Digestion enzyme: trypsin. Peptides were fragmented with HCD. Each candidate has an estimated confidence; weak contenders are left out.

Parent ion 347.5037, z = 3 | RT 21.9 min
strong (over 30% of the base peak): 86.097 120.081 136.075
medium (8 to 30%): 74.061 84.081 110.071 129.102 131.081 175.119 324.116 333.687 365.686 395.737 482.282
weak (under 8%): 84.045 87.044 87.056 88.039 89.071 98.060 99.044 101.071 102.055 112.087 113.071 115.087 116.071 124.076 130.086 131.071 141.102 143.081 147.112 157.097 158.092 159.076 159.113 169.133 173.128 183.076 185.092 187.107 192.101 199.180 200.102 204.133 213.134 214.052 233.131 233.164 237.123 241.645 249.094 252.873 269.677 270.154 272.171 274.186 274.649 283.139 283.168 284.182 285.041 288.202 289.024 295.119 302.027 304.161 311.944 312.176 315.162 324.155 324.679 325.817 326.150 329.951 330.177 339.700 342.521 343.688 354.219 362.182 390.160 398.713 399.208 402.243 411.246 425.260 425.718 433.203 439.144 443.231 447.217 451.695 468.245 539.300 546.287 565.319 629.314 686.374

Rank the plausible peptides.
FYTM(ox)AHVR (secure)

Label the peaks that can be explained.
mz,ion
74.061,Imm-T
110.071,Imm-H
112.087,Imm-R-NH3
120.081,Imm-F
136.075,Imm-Y
158.092,y1-NH3
175.119,y1
233.131,y4-NH3 2+
241.645,y4 2+
274.186,y2
315.162,y5 2+
333.687,y6-CH4SO 2+
365.686,y6 2+
411.246,y3
447.217,y7 2+
482.282,y4
565.319,y5-CH4SO
629.314,y5

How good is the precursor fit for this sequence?
The expected m/z is 347.5043, making the error -1.6 ppm.

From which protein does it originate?
Zinc finger protein 652 (ZNF652, Q9Y2D9), residues 338 to 345; the same sequence is also encoded elsewhere (other genes: 1).